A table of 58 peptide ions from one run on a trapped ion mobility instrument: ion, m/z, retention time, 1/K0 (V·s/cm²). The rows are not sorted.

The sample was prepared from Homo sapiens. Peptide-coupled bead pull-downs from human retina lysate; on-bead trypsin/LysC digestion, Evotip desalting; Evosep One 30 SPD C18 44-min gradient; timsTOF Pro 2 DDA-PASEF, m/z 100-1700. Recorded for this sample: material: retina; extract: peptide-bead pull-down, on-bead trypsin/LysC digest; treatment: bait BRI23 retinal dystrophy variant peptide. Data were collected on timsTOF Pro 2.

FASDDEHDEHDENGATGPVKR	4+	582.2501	7.3	0.850
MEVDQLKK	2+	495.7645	10.3	0.837
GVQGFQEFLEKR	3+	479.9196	31.6	0.760
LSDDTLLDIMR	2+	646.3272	38.4	0.949
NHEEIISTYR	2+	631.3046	13.4	0.937
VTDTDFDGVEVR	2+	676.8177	22.2	0.964
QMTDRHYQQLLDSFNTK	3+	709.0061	24.9	0.967
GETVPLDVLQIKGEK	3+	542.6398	31.5	0.801
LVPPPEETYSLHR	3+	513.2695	20.5	0.843
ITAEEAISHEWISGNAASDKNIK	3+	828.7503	29.7	1.067
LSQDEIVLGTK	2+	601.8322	21.7	0.911
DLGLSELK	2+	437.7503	20.5	0.790
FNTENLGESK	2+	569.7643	13.5	0.881
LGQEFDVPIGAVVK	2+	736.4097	35.3	1.017
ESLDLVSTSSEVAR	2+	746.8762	24.7	1.017
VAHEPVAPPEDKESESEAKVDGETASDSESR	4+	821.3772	11.1	0.963
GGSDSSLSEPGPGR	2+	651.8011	9.4	0.910
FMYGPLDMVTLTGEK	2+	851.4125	41.5	1.100
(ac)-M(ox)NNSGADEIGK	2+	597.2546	10.2	0.872
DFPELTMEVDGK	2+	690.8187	33.7	0.973
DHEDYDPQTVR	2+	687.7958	10.0	0.950
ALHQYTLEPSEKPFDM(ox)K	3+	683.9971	23.8	0.962
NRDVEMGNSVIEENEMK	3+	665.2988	19.2	0.950
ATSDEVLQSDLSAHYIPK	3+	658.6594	29.2	0.947
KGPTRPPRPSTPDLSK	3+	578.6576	9.2	0.864
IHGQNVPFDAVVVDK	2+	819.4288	25.8	1.078
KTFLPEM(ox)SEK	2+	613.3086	19.5	0.939
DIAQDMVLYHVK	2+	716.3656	31.7	1.049
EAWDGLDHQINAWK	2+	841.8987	31.8	1.076
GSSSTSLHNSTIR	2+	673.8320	7.2	0.976
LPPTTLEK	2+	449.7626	13.8	0.797
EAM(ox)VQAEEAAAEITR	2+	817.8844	30.4	1.049
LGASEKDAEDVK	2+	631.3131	7.8	0.943
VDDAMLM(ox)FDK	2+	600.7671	26.7	0.911
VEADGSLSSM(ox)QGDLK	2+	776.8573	21.6	1.017
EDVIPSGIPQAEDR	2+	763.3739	24.6	1.020
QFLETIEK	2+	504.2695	22.1	0.856
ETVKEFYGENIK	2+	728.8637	18.5	1.025
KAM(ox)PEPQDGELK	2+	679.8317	10.8	0.958
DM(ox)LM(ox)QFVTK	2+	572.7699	35.3	0.882
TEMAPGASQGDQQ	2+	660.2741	8.8	0.930
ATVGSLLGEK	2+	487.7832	22.0	0.853
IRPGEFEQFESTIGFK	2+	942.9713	35.4	1.166
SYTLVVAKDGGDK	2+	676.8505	14.9	1.018
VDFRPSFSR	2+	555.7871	20.1	0.887
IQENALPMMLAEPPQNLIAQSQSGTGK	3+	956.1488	41.3	1.059
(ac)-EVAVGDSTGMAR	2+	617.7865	17.8	0.926
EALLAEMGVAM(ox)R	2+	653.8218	36.4	0.949
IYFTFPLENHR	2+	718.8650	35.6	1.021
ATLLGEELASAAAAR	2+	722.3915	35.3	1.022
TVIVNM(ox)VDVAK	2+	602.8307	29.1	0.949
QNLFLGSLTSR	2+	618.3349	33.1	0.965
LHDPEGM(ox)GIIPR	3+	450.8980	23.0	0.792
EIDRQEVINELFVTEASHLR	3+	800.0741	39.8	1.034
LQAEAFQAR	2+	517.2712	14.9	0.848
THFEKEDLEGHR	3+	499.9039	8.2	0.774
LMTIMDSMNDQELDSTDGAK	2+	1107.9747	32.6	1.233
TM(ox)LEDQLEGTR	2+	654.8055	17.1	0.942